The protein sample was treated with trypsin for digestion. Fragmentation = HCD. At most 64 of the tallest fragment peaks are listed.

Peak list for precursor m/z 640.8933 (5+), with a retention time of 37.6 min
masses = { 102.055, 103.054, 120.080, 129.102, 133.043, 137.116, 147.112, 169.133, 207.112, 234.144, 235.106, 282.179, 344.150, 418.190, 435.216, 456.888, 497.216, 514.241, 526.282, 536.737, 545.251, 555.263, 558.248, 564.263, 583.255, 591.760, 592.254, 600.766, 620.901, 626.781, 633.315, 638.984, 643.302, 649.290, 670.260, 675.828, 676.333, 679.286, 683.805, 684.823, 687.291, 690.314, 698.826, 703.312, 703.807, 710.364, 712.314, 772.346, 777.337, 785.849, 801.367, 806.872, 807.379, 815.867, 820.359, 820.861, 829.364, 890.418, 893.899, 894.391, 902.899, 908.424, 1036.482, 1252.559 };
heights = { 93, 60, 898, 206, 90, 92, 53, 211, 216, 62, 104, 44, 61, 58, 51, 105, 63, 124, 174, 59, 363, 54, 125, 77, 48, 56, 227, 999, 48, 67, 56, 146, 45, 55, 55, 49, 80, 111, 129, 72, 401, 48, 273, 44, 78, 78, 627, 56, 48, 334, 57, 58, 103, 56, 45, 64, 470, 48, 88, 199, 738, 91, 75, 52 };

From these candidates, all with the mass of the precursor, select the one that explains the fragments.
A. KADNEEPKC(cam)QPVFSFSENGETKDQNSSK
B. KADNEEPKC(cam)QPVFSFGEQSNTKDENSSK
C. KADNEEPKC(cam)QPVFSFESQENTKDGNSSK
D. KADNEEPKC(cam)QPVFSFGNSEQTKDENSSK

The answer is D.

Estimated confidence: 99%
Fragment matches:
  147.112 y1
  234.144 y2
  435.216 y4
  564.263 y5
  679.286 y6
  807.379 y7
  908.424 y8
  1036.482 y9
  1252.559 y11
  626.781 y11++
  418.190 y11+++
  683.805 y12++
  712.314 y13++
  785.849 y14++
  829.364 y15++
  902.899 y16++
  558.248 b5
  687.291 b6
  344.150 b6++
  536.737 b9++
  600.766 b10++
  649.290 b11++
  698.826 b12++
  815.867 b14++
  129.102 y1-H2O
  890.418 y8-H2O
  703.312 y13-H2O++
  703.807 y13-NH3++
  777.337 y14-NH3++
  820.359 y15-H2O++
  893.899 y16-H2O++
  894.391 y16-NH3++
  670.260 b6-NH3
  591.760 b10-H2O++
  592.254 b10-NH3++
  690.314 b12-NH3++
  806.872 b14-H2O++
  207.112 int(FS-CO)
  235.106 int(FS)
  514.241 int(PKC(cam)Q)
  710.364 int(PKC(cam)QPV)
  102.055 Imm-E
  120.080 Imm-F
  133.043 Imm-C(cam)
  820.861 y15-H2O++ isotope